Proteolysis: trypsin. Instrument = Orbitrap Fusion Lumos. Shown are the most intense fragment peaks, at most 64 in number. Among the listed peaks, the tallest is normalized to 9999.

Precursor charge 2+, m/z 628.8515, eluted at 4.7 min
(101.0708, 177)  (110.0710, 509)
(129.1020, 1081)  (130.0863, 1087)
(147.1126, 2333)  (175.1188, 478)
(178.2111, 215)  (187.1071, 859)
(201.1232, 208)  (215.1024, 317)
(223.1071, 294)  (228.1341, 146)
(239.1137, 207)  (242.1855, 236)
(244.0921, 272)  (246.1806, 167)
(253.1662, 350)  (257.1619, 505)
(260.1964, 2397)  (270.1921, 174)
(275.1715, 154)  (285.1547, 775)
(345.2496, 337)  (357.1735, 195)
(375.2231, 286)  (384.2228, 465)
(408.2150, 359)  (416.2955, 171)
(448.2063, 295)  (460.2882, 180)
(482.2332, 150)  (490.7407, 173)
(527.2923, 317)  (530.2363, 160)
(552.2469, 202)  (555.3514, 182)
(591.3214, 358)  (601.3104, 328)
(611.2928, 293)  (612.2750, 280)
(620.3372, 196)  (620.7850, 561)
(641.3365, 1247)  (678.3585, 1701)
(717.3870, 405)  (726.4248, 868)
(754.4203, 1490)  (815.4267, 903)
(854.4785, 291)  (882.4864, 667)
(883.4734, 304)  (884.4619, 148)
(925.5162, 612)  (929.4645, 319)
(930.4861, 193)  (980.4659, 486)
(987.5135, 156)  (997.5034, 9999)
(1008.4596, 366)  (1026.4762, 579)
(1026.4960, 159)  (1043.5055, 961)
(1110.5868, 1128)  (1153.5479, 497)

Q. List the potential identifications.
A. IREQNLQDIK
Certainty: 99%

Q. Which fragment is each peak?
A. y1 at 147.1126; y2 at 260.1964; y3 at 375.2231; y8 at 987.5135; b2 at 270.1921; b4 at 527.2923; b5 at 641.3365; b6 at 754.4203; b7 at 882.4864; b8 at 997.5034; b9 at 1110.5868; y1-H2O at 129.1020; y1-NH3 at 130.0863; y2-H2O at 242.1855; b2-NH3 at 253.1662; b8-NH3++ at 490.7407; a6 at 726.4248; a7 at 854.4785; parent-NH3++ at 620.3372; internal-NL at 228.1341; internal-QD at 244.0921; internal-LQD at 357.1735; immonium Q at 101.0708

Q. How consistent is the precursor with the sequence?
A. The m/z should be 628.8515 in theory, so the error is 0.0 ppm.

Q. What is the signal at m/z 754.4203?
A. The peak at m/z 754.4203 is b6: the first 6 residues (IREQNL), charge 1+.